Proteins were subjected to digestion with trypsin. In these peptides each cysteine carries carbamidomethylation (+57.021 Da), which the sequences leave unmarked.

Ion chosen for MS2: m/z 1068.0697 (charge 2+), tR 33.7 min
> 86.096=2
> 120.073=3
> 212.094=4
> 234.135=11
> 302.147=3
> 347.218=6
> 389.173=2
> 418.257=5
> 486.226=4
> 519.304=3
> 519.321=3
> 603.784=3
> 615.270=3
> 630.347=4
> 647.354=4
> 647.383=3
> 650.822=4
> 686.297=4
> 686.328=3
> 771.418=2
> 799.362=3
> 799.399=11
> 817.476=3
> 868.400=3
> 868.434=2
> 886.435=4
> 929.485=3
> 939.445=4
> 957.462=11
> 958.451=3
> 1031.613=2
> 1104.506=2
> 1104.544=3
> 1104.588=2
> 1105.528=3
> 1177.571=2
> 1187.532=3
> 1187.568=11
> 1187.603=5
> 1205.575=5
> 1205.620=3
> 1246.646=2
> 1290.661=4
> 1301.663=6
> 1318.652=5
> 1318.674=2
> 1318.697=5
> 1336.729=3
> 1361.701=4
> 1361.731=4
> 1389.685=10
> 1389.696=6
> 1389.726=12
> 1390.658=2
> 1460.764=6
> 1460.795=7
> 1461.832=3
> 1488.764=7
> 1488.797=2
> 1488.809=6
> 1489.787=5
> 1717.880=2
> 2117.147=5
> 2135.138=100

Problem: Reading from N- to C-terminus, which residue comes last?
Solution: K = lysine.

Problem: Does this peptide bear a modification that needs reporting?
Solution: None.

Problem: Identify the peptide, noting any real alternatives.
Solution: REAEEAISAFTLAVQTALSK
Est. probability: 99%

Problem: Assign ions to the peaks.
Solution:
86.096 → immonium L/I
486.226 → b4
519.321 → y5
615.270 → b5
630.347 → y6-NH3
647.383 → y6
650.822 → b12-H2O²⁺
686.297 → b6
799.399 → b7
817.476 → y8
868.400 → b8-H2O
886.435 → b8
939.445 → b9-H2O
957.462 → b9
1031.613 → y10
1104.544 → b10
1187.568 → b11-H2O
1205.575 → b11
1290.661 → a12
1301.663 → b12-NH3
1318.674 → b12
1336.729 → y13
1361.701 → a13
1389.696 → b13
1460.764 → a14
1488.764 → b14
1717.880 → b16
2135.138 → prec

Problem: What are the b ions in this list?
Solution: b4, b5, b6, b7, b8, b9, b10, b11, b12, b13, b14 and b16.

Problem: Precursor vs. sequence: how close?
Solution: Calc. m/z 1068.0708, error -1.0 ppm.

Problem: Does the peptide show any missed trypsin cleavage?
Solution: Cleavage did not occur after R1; the total is 1.